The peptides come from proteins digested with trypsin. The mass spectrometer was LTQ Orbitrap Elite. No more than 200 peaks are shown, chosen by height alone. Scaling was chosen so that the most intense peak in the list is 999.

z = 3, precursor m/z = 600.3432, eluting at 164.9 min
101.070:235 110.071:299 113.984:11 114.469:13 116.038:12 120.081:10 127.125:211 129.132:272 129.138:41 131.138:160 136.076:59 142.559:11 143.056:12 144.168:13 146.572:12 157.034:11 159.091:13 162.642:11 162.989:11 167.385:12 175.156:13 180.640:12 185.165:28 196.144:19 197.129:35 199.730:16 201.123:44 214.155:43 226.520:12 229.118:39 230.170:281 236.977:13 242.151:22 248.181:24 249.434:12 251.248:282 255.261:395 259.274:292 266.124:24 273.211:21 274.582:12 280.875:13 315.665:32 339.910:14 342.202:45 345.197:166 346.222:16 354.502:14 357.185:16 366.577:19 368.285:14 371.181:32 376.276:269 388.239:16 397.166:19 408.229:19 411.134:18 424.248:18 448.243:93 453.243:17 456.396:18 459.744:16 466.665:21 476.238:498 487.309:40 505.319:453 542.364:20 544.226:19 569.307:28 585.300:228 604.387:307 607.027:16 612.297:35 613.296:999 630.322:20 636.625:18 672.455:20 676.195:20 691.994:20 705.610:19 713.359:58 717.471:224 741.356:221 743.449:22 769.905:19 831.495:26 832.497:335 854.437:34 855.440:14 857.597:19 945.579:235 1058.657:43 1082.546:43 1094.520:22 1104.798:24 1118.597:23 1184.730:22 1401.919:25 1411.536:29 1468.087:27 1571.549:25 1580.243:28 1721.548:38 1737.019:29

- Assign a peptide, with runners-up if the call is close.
  (+229.16)-DMHQILDLVEK(+229.16)
Assignment confidence: 0.99
Lower-ranked matches: -

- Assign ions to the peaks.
  376.276 y1, 505.319 y2, 604.387 y3, 717.471 y4, 832.497 y5, 945.579 y6, 1058.657 y7, 345.197 b1, 476.238 b2, 613.296 b3, 741.356 b4, 371.181 b4 2+, 854.437 b5, 1082.546 b7, 487.309 y2-H2O, 448.243 a2, 585.300 a3, 713.359 a4, 201.123 int. LD-CO, 214.155 int. QI-CO, 229.118 int. LD, 242.151 int. QI, 266.124 int. HQ, 342.202 int. ILD, 397.166 int. MHQ, 101.070 imm Q, 110.071 imm H, 230.170 whole tag, 127.125 tag reporter, 129.132 tag reporter, 129.138 tag reporter, 131.138 tag reporter, 855.440 b5 M+1

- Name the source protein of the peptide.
  Tryptophan--tRNA ligase, cytoplasmic (MGAL_10B021588, A0A8B6CDT5), residues 83 to 93.

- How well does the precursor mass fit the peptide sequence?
  The error is +0.7 ppm, given a calculated m/z of 600.3428.

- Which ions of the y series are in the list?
  y1, y2, y3, y4, y5, y6 and y7.